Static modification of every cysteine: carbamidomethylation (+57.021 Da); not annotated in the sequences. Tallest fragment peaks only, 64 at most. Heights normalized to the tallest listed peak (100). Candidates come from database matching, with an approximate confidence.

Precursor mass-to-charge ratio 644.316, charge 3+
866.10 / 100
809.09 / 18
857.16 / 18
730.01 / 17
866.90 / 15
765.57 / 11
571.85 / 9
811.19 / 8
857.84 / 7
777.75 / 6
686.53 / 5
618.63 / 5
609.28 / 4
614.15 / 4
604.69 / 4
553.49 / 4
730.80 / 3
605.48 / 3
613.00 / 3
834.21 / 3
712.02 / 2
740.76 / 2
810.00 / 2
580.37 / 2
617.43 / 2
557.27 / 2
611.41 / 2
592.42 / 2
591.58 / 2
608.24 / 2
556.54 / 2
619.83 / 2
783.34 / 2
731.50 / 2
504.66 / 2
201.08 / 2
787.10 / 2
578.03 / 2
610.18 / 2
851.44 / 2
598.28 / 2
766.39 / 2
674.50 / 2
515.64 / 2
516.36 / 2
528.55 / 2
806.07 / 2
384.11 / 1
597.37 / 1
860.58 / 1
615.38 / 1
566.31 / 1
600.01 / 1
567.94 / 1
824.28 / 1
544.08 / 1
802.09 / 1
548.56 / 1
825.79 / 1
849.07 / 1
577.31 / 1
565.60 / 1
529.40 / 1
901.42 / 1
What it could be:
- SLNSASYLYEVM[Oxidation]ERPR: 99%
Modifications: oxidation on M12
Molecular formula: C83H131N23O28S
Matched intensity: 55%
Bond coverage: 5 of 15
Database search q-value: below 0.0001
Protein match: Chondroitin sulfate proteoglycan 4 (CSPG4, Q6UVK1)
Protein positions: 926-941
Residues the ladder does not order: S1-L2, S6-M12, E13-R16
Matched peaks: y14²⁺ at 866.10 | y13²⁺ at 809.09 | y14-H2O²⁺ at 857.16 | y11²⁺ at 730.01 | y12²⁺ at 765.57 | y14-H2O³⁺ at 571.85 | y4 at 557.27

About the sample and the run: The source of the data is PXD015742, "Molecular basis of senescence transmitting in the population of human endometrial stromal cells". organism=Homo sapiens. Conditions of this sample: strain: endometrial stromal cells from menstrual blood; material: conditioned medium (secretome); treatment: sublethal H2O2 oxidative stress (senescent); time: 7 days after oxidative stress; medium: serum-free DMEM/F12, 16 h conditioning. Digest: trypsin. Instrument for these spectra: LTQ Orbitrap Velos. MS2 resolution: low (0.5 m/z tolerance).